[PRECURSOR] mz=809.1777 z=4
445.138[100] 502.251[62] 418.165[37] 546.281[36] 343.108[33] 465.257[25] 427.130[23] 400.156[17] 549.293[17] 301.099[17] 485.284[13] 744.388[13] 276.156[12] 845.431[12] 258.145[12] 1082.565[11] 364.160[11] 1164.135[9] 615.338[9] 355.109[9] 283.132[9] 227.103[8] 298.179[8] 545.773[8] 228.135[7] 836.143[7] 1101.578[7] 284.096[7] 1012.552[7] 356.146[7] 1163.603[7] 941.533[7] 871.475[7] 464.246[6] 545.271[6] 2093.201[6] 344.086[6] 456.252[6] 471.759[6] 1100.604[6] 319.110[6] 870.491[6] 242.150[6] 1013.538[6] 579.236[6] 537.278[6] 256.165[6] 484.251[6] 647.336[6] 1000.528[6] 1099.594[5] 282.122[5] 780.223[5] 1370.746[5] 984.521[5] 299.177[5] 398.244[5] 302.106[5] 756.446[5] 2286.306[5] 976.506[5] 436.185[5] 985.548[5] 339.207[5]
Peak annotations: {"242.150": "internal-VAA", "256.165": "internal-AAL", "258.145": "y2-H2O", "276.156": "y2", "356.146": "internal-PEE", "484.251": "y4-H2O", "502.251": "y4", "615.338": "y5", "744.388": "y6", "756.446": "b7", "845.431": "y7", "870.491": "b8", "941.533": "b9", "1012.552": "b10", "1082.565": "b11-NH3", "1099.594": "b11", "1100.604": "b11 isotope"}
Call: VSRTALQNAASVAALMLTTEVM[Oxidation]ITEIPEEK isolated at M+1
Conf.: 0.60
Lower-ranked matches: VSRTALQNAASVAALM[Oxidation]LTTEVMITEIPEEK isolated at M+1 - 0.30
Too few site-determining ions to place the modification firmly.
From protein: Chaperonin GroEL (groEL, A0A0K2G9S5)

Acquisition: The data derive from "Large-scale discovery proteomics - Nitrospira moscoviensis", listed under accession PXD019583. Organism of origin: Nitrospira moscoviensis. Experimental condition: strain: M-1; genome: NZ_CP011801.1; material: cells; medium: NOB mineral salts medium with nitrite; setting: membrane bioreactor, steady state; extract: membrane protein fraction (DDM solubilised). Proteolysis was carried out with trypsin. Source instrument: Q Exactive.